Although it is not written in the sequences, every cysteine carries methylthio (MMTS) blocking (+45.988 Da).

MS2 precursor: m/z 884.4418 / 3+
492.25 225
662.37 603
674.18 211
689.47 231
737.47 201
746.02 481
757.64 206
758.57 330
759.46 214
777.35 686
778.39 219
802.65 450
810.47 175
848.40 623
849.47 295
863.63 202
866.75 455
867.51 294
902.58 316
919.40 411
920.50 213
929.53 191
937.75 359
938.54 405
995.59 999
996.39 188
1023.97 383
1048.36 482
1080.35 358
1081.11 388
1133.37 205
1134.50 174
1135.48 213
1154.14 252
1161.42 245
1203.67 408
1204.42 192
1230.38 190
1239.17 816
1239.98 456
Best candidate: IENHQGVQNLDEIIEAADGIM[Oxidation]VAR - 0.99
Formula: C111H183N33O40S
Precursor error: +0.6 ppm
Precursor neutral mass: 2650.304 Da
Stretches of unproven order: I1-E12
Marked peaks:
492.25: y4
662.37: y6
777.35: y7
848.40: y8
919.40: y9
1048.36: y10
1161.42: y11
689.47: b12++
746.02: b13++
802.65: b14++
866.75: b15++
902.58: b16++
995.59: b18++
1023.97: b19++
1080.35: b20++
1154.14: b21++
1203.67: b22++
1239.17: b23++
937.75: y17++ or b17++
849.47: y8 M+1
920.50: y9 M+1

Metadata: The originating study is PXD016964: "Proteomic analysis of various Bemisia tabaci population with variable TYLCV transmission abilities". Origin (species): Bemisia tabaci. Peptides were generated by digestion with trypsin. Run on LTQ Orbitrap Velos. Fragment m/z values are accurate only to about 0.5.